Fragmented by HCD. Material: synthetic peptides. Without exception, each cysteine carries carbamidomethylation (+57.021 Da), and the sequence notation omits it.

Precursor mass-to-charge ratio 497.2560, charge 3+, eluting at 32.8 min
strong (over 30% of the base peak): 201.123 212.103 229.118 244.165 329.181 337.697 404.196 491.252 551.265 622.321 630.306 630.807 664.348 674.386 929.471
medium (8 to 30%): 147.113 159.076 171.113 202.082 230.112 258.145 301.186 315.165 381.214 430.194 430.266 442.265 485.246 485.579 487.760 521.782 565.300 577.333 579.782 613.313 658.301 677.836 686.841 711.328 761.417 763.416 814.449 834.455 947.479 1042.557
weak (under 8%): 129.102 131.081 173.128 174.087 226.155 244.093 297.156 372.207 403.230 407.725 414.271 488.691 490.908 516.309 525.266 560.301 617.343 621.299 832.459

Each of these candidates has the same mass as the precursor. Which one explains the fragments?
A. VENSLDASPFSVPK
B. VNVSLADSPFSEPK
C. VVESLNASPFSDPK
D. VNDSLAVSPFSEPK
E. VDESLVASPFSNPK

Option A.

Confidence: confident
Fragment annotation: a2 (201.123) | b2 (229.118) | y6 (674.386) | y6^2 (337.697) | p-H2O^3 (491.252) | y2 (244.165) | y9-H2O (929.471) | a6 (630.306) | y12-H2O^2 (622.321) | y6-NH3^2 (329.181) | y13-H2O^2 (686.841) | y8-H2O (814.449) | b7-H2O (711.328) | int(AS) (159.076) | y11-H2O^2 (565.300) | y10-H2O^2 (521.782) | y5 (577.333) | y10-H2O (1042.557) | a3 (315.165) | b6 (658.301) | int(NS) (202.082) | y9 (947.479) | y1 (147.113) | y4 (430.266) | y7 (761.417) | b4 (430.194) | y7^2 (381.214) | y8-H2O^2 (407.725) | int(AS-CO) (131.081) | y2-H2O (226.155) | y1-H2O (129.102) | int(EN) (244.093) | y8 (832.459) | int(NS-CO) (174.087) | y7-H2O^2 (372.207) | b5-H2O (525.266)